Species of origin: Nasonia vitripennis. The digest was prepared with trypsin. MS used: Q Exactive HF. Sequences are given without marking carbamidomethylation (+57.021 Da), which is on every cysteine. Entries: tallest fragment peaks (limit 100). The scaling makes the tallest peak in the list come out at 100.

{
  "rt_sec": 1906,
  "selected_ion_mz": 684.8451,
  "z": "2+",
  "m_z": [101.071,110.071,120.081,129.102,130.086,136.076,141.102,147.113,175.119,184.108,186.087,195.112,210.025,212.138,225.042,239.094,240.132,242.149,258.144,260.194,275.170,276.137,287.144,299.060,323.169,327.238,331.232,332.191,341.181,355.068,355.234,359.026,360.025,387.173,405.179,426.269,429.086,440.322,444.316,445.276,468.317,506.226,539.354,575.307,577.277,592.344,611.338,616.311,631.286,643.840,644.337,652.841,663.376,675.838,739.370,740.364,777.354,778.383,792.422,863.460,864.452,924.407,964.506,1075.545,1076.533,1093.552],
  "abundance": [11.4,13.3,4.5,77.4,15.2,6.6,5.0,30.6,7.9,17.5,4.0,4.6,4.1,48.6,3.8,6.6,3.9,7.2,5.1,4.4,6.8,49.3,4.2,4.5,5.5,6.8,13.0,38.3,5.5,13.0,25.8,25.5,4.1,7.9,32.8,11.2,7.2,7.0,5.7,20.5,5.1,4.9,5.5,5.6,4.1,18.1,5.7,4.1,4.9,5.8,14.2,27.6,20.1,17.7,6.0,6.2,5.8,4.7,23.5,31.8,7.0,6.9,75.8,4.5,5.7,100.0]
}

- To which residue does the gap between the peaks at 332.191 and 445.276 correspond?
  The spacing comes out at 113.085. That corresponds to leucine or isoleucine (L/I), residue mass 113.084.

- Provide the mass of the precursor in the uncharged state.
  By the relation M = (m/z − 1.00728) × 2, M is 1367.676 Da.

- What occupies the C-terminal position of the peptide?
  K (lysine).

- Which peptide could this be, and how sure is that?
  M[+15.9949]KETAEAFLGQK (confidence 99%)

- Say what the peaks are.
  Q immonium = 101.071 | F immonium = 120.081 | y1-H2O = 129.102 | y1-NH3 = 130.086 | y1 = 147.113 | internal GQ = 186.087 | b2-CH4SO = 212.138 | y2-NH3 = 258.144 | y2 = 275.170 | b2 = 276.137 | y3 = 332.191 | b3-CH4SO = 341.181 | b3-H2O = 387.173 | b3 = 405.179 | y4 = 445.276 | b4 = 506.226 | y5 = 592.344 | precursor-CH4SO++ = 652.841 | y6 = 663.376 | precursor-H2O++ = 675.838 | y7 = 792.422 | y8 = 863.460 | b8 = 924.407 | y9 = 964.506 | y10-H2O = 1075.545 | y10-NH3 = 1076.533 | y10 = 1093.552

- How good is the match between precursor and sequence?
  +0.1 ppm, based on a calculated m/z of 684.8450.